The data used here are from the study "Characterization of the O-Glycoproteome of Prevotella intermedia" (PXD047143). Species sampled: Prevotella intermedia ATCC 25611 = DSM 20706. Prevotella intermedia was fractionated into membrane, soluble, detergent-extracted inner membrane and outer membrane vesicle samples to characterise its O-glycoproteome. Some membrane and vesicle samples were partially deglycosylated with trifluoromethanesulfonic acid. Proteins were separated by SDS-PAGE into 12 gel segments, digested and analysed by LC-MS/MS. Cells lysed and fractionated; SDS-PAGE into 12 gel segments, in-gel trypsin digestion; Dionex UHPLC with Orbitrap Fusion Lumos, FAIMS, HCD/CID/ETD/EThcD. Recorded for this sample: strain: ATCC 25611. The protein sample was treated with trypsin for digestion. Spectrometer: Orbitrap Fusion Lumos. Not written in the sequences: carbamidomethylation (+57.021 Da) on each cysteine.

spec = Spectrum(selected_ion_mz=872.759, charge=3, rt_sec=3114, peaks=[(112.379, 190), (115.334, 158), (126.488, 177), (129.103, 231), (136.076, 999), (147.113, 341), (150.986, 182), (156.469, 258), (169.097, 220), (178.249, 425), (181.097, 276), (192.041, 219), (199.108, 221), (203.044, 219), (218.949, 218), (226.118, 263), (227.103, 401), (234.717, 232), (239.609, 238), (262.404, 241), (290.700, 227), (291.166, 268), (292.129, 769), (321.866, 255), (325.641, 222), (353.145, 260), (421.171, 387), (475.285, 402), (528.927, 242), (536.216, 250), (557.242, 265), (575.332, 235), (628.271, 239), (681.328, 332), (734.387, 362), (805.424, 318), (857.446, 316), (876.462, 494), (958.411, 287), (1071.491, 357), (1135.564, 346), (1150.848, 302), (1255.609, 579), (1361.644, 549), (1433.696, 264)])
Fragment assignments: 147.113 y1 | 291.166 y3 | 475.285 y5 | 734.387 y7 | 805.424 y8 | 876.462 y9 | 1135.564 y11 | 1361.644 y13 | 681.328 y13++ | 292.129 b2 | 421.171 b3 | 1071.491 b8 | 1255.609 b10 | 129.103 y1-H2O | 169.097 internal AP | 199.108 internal PE-CO | 227.103 internal PE | 557.242 internal PEMQA | 136.076 immonium Y
Leading candidate: YQEMIDKYIAPEMQAAMQAIGSK - confident
Modified residues: none; Molecular formula: C114H182N28O36S3; Theoretical neutral mass: 2615.2434 Da; Bonds covered: 11 of 22; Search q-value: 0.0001; Observed mass: 2615.255 Da; Residues the ladder does not order: Y1-Q2, M4-Y8, I9-A10, P11-E12, M13-Q14, M17-Q18, A19-I20, G21-S22